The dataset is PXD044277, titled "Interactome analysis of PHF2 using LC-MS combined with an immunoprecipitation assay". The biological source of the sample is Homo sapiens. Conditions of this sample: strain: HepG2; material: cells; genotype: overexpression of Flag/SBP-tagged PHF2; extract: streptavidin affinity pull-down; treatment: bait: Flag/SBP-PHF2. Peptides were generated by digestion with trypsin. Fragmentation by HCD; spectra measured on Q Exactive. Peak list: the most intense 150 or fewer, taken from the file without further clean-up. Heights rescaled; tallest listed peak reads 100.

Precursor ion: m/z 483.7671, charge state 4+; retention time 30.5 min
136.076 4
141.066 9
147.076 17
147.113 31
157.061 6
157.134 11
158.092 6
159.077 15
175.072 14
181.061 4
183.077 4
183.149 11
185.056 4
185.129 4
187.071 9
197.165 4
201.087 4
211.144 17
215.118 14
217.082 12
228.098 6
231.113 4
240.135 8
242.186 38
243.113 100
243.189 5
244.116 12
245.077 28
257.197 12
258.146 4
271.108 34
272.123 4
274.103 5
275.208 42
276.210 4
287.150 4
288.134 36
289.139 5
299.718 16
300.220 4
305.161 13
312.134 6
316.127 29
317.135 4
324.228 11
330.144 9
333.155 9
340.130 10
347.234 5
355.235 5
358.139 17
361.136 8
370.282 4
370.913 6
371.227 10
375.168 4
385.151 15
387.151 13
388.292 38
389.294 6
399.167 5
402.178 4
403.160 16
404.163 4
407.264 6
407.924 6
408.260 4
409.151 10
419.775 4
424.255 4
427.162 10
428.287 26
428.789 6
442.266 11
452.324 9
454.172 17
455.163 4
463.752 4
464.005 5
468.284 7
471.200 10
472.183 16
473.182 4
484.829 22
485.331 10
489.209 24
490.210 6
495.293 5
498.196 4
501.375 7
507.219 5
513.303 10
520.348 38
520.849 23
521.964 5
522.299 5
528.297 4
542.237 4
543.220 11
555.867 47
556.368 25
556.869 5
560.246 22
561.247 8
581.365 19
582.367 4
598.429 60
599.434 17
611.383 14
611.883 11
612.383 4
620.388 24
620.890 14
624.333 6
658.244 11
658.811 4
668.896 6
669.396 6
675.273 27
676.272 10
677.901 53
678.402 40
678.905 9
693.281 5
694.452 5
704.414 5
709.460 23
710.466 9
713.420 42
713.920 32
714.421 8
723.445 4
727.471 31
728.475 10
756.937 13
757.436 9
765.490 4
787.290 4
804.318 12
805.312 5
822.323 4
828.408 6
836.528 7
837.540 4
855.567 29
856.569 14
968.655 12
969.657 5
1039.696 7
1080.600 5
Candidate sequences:
1. [Carbamidomethyl]-QFSSADEAALKEPIIKK [60%]
Interpreted peaks: 141.066 -> SA-H2O internal; 147.076 -> SS-CO internal; 147.113 -> y1; 157.061 -> SS-H2O internal; 157.134 -> AL-CO internal; 158.092 -> a1; 159.077 -> SA internal; 175.072 -> SS internal; 183.077 -> EA-H2O internal; 183.149 -> PI-CO internal; 185.129 -> AL internal; 187.071 -> AD internal; 201.087 -> EA internal; 211.144 -> PI internal; 217.082 -> DE-CO internal; 240.135 -> KE-H2O internal; 242.186 -> LK internal; 243.189 -> LK internal M+1; 245.077 -> DE internal; 257.197 -> y2-H2O; 258.146 -> KE internal; 272.123 -> EAA internal; 274.103 -> SAD internal; 275.208 -> y2; 276.210 -> y2 M+1; 299.718 -> y5++; 300.220 -> y5++ M+1; 305.161 -> a2; 316.127 -> b2-NH3; 324.228 -> PII internal; 333.155 -> b2; 347.234 -> y9+++; 355.235 -> y6-H2O++; 361.136 -> SSAD internal; 370.282 -> y3-H2O; 370.913 -> y10+++; 371.227 -> LKE internal; 387.151 -> ADEA internal; 388.292 -> y3; 389.294 -> y3 M+1; 402.178 -> b3-H2O; 403.160 -> b3-NH3; 404.163 -> b3-NH3 M+1; 419.775 -> y7-NH3++; 428.287 -> y7++; 428.789 -> y7++ M+1; 442.266 -> ALKE internal; 452.324 -> PIIK internal; 468.284 -> LKEP internal; 489.209 -> b4-H2O; 490.210 -> b4-H2O M+1; 501.375 -> y4; 507.219 -> b4; 520.348 -> y9++; 520.849 -> y9++ M+1; 555.867 -> y10++; 556.368 -> y10++ M+1; 556.869 -> y10++ M+2; 560.246 -> b5-H2O; 561.247 -> b5-H2O M+1; 598.429 -> y5; 599.434 -> y5 M+1; 611.383 -> y11-H2O++; 611.883 -> y11-H2O++ M+1; 612.383 -> y11-H2O++ M+2; 620.388 -> y11++; 620.890 -> y11++ M+1; 658.811 -> b12-H2O++; 668.896 -> y12-H2O++; 669.396 -> y12-H2O++ M+1; 675.273 -> b6-H2O; 676.272 -> b6-H2O M+1; 677.901 -> y12++; 678.402 -> y12++ M+1; 678.905 -> y12++ M+2; 693.281 -> b6; 704.414 -> y13-H2O++; 709.460 -> y6-H2O; 710.466 -> y6-H2O M+1; 713.420 -> y13++; 713.920 -> y13++ M+1; 714.421 -> y13++ M+2; 727.471 -> y6; 728.475 -> y6 M+1; 756.937 -> y14++; 757.436 -> y14++ M+1; 804.318 -> b7-H2O; 822.323 -> b7; 855.567 -> y7; 856.569 -> y7 M+1; 968.655 -> y8; 969.657 -> y8 M+1; 1039.696 -> y9